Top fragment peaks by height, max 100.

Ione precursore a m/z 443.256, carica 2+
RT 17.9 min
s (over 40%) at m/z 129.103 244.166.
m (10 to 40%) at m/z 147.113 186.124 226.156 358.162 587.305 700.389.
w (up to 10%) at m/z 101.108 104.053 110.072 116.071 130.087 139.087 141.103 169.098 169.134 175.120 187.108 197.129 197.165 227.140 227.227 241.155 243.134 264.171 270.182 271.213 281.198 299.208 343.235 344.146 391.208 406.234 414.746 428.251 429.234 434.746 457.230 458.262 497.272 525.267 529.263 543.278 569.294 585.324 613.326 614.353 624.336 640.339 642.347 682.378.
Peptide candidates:
1) GKLEDVPK, confident
Modified residues: none
Molecular formula: C39H68N10O13
Calculated monoisotopic mass: 884.4967 Da
Explained intensity: 90%
Cleavages seen: 7 of 7
From protein: Malectin (mlec, A9C3P0)
Taxon: Danio rerio
Peaks accounted for: y1-18 = 129.103, y2 = 244.166, y6 = 700.389, b2 = 186.124, int(LED) = 358.162, y5 = 587.305, y1 = 147.113, y2-18 = 226.156, y3 = 343.235, b6 = 642.347, b2-17 = 169.098, b5 = 543.278, b3 = 299.208, b3-18 = 281.198, y4 = 458.262, y1-17 = 130.087, y7^2 = 414.746, b4 = 428.251, int(LEDV) = 457.230, int(LE) = 243.134, a6 = 614.353, y5-18 = 569.294, K immonium = 101.108, b6-18 = 624.336, int(VP) = 197.129, b5-18 = 525.267, y7-17^2 = 406.234, int(VP-28) = 169.134, y2-17 = 227.140, a3 = 271.213, int(EDV) = 344.146, y6-18 = 682.378, prec-17^2 = 434.746

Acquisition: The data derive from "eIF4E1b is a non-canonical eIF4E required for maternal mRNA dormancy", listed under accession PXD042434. Source organism: Danio rerio. Cleaved with trypsin. Fragmentation was done with HCD.